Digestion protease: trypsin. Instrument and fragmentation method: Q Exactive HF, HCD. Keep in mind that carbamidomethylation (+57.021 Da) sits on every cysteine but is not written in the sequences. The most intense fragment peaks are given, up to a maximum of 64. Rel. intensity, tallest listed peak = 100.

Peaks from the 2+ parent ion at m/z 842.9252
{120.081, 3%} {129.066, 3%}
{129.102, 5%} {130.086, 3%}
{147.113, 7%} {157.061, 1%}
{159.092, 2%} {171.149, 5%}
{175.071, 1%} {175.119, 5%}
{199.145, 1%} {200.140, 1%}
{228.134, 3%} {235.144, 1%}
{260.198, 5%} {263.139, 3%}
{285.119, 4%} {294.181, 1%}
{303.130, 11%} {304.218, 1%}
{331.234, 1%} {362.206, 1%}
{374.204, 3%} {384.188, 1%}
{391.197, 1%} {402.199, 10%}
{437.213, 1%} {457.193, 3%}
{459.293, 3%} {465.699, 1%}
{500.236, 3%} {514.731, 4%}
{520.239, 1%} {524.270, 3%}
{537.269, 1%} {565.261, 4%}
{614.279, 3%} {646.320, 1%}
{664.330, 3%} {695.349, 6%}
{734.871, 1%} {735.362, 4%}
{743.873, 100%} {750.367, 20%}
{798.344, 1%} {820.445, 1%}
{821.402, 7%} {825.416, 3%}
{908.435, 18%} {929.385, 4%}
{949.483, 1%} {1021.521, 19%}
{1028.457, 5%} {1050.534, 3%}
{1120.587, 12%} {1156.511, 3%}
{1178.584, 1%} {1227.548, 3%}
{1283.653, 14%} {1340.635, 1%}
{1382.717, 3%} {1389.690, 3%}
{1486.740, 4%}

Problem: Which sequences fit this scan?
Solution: SSQVYVLSAPETEFK (99%)

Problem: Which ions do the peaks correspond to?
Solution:
mz,ion
120.08,imm. F
129.10,y1-H2O
130.09,y1-NH3
147.11,y1
157.06,b2-H2O
175.07,b2
200.14,int(QV-CO)
228.13,int(QV)
235.14,int(VY-CO)
263.14,int(VY)
285.12,b3-H2O
294.18,y2
303.13,b3
362.21,int(VYV)
374.20,a4
384.19,b4-H2O
391.20,int(QVY)
402.20,b4
457.19,int(PETE)
524.27,y4
537.27,a5
565.26,b5
646.32,b6-H2O
664.33,b6
750.37,y6
821.40,y7
908.44,y8
1021.52,y9
1120.59,y10
1283.65,y11
1382.72,y12

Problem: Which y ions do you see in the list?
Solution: y1, y2, y4, y6, y7, y8, y9, y10, y11 and y12.